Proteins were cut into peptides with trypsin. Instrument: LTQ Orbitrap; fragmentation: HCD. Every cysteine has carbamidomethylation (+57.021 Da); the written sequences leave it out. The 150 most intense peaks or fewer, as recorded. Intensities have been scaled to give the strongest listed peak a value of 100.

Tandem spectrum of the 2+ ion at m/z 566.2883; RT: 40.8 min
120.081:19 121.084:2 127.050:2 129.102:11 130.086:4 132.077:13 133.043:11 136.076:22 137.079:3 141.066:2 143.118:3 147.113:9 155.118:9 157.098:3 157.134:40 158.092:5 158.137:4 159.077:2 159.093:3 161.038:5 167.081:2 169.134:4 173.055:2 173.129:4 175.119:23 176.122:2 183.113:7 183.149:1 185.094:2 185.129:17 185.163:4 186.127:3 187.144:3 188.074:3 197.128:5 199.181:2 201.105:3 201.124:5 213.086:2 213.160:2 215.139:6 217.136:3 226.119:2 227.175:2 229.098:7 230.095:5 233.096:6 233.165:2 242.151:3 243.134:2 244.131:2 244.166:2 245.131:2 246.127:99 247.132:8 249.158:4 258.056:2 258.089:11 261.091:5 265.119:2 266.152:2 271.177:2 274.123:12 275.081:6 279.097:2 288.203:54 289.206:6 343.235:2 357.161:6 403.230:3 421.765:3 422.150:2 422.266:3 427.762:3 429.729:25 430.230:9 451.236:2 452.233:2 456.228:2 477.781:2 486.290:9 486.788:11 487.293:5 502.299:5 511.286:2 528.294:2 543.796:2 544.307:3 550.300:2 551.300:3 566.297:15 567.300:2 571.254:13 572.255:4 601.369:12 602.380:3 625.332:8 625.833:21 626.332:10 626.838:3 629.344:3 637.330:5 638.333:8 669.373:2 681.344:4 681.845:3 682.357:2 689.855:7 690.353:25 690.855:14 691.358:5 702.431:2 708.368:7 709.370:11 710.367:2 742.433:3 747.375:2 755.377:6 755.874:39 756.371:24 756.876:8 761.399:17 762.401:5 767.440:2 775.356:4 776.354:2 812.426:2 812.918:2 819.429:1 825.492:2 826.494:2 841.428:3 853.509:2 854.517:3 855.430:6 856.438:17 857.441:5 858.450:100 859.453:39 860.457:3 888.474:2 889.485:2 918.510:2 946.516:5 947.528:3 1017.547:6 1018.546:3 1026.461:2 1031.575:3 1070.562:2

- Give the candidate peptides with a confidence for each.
  CLPCVVDIR (firm, 99%)

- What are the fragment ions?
    175.119 y1
  288.203 y2
  403.230 y3
  502.299 y4
  601.369 y5
  761.399 y6
  858.450 y7
  429.729 y7++
  274.123 b2
  158.092 y1-NH3
  271.177 y2-NH3
  841.428 y7-NH3
  133.043 a1
  246.127 a2
  230.095 internal PC-CO
  258.089 internal PC
  357.161 internal PCV
  456.228 internal PCVV
  571.254 internal PCVVD
  176.122 y1 M+1
  247.132 a2 M+1
  289.206 y2 M+1
  430.230 y7++ M+1
  572.255 internal PCVVD M+1
  762.401 y6 M+1
  859.453 y7 M+1
  860.457 y7 M+2
Looks chimeric with: NCFASVFER (2+, m/z 565.26): b2 275.081, b3 422.150, y4 550.300, y5 637.330, y6 708.368